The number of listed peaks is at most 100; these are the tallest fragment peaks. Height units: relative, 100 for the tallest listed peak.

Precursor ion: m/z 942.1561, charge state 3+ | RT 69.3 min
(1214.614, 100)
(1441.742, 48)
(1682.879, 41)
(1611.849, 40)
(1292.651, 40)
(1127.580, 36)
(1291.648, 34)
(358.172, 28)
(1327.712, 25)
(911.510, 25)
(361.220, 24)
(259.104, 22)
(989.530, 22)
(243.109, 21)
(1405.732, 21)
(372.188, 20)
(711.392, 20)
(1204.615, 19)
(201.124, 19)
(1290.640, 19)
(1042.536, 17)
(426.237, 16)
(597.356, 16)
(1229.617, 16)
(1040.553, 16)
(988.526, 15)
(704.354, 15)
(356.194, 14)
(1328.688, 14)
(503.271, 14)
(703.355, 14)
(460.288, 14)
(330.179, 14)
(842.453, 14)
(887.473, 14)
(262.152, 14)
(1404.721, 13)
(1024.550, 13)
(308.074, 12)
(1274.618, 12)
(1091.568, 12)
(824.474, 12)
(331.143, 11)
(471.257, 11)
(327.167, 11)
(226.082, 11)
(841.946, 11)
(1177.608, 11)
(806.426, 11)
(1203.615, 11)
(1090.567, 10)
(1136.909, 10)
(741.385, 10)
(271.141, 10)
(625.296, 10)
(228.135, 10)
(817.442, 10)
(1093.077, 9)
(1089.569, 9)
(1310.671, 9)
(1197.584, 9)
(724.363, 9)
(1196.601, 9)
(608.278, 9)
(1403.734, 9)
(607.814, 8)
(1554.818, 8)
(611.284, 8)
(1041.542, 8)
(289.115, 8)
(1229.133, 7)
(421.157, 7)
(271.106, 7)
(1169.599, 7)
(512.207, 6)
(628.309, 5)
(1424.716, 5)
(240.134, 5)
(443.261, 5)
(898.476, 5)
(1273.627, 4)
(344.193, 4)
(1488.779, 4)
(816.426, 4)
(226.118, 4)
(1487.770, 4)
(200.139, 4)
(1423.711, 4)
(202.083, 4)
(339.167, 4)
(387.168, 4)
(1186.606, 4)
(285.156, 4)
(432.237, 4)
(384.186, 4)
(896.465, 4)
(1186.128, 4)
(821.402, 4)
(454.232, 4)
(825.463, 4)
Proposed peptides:
- ISGNVGNVSNSIAGLNISSESLNHVVSR, 0.99
Mods: none | Molecular formula: C117H198N38O43 | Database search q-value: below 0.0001 | From protein: WH2 domain-containing protein (DPMN_058840, A0A9D4C2V0) | Residues: 246-273 | Protein's organism: Dreissena polymorpha | Measured neutral mass: 2823.446 Da | Stretches of unproven order: I1-S2, G3-N4, G6-V8, S9-I12, N23-H24, S27-R28
Explained peaks:
* 262.152 = y2
* 361.220 = y3
* 460.288 = y4
* 711.392 = y6
* 356.194 = y6(2+)
* 824.474 = y7
* 911.510 = y8
* 1040.553 = y9
* 1127.580 = y10
* 1214.614 = y11
* 607.814 = y11(2+)
* 1327.712 = y12
* 1441.742 = y13
* 1554.818 = y14
* 1611.849 = y15
* 806.426 = y15(2+)
* 1682.879 = y16
* 841.946 = y16(2+)
* 1042.536 = y20(2+)
* 1177.608 = y23(2+)
* 201.124 = b2
* 372.188 = b4
* 471.257 = b5
* 741.385 = b8
* 344.193 = y3-NH3
* 443.261 = y4-NH3
* 1197.584 = y11-NH3
* 1310.671 = y12-NH3
* 1424.716 = y13-NH3
* 240.134 = b3-H2O
* 454.232 = b5-NH3
* 625.296 = b7-NH3
* 724.363 = b8-NH3
* 1196.601 = b13-NH3
* 200.139 = internal LN-CO
* 202.083 = internal SN
* 228.135 = internal LN
* 259.104 = internal SGN
* 271.106 = internal SNS-H2O
* 271.141 = internal GNV
* 285.156 = internal GLN
* 289.115 = internal SNS
* 358.172 = internal SGNV
* 842.453 = y16(2+)+i
Further peaks fit a co-eluting peptide: AVC[Carbamidomethyl]M[Oxidation]LSNTTAIAEAWAR (2+, m/z 940.96): b3 331.143, y3 432.237, y4 503.271, y6 703.355, y8 887.473, y9 988.526, y10 1089.569, y11 1203.615, y12 1290.640, y13 1403.734

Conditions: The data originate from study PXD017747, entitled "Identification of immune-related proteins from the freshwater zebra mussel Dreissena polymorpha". The sample is from Dreissena polymorpha. The peptides result from digestion with trypsin. MS used: Q Exactive HF.